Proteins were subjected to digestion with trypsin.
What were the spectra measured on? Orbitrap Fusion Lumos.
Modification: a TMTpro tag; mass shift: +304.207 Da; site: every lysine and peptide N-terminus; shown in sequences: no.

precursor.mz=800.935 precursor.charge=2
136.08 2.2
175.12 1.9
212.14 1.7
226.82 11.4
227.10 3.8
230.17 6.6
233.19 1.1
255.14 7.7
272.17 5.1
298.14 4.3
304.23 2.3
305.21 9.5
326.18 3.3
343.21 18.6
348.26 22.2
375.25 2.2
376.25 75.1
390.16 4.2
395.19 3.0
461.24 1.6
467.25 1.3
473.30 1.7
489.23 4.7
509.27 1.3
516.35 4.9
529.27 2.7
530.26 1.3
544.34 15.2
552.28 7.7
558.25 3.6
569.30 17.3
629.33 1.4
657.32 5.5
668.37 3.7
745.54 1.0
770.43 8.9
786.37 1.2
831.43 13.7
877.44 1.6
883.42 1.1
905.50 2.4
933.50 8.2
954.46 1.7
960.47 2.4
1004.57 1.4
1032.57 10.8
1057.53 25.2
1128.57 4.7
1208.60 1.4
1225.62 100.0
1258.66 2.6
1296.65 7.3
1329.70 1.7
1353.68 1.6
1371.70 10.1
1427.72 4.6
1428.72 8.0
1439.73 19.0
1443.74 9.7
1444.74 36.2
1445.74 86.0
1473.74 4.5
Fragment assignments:
mz,ion
1225.62,y11
376.25,b1
1057.53,y9
348.26,a1
343.21,y3
569.30,y5
544.34,b3
831.43,y7
1032.57,b7
305.21,whole tag
770.43,b5
933.50,b6
552.28,y5-NH3
255.14,y2-NH3
657.32,int PAPEYV
272.17,y2
516.35,a3
1128.57,y10
489.23,int PEYV
298.14,int APE
390.16,int PEY
227.10,int PE
668.37,y6
558.25,int PAPEY
326.18,y3-NH3
395.19,int PAPE
529.27,y9++
1258.66,b9
960.47,y8
905.50,a6
136.08,Imm-Y
175.12,y1
473.30,b2
1329.70,b10
1004.57,a7
1208.60,y11-NH3
Peptide call: APAPEYVPEAPR
Match confidence: 99%
Other contenders: -
Modified residues: only the fixed ones | Formula: C67[13C]7H114N16[15N]2O21 | Theoretical neutral mass: 1599.8581 Da | Share of listed intensity explained: 65% | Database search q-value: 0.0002 | Stretches of unproven order: P8-E9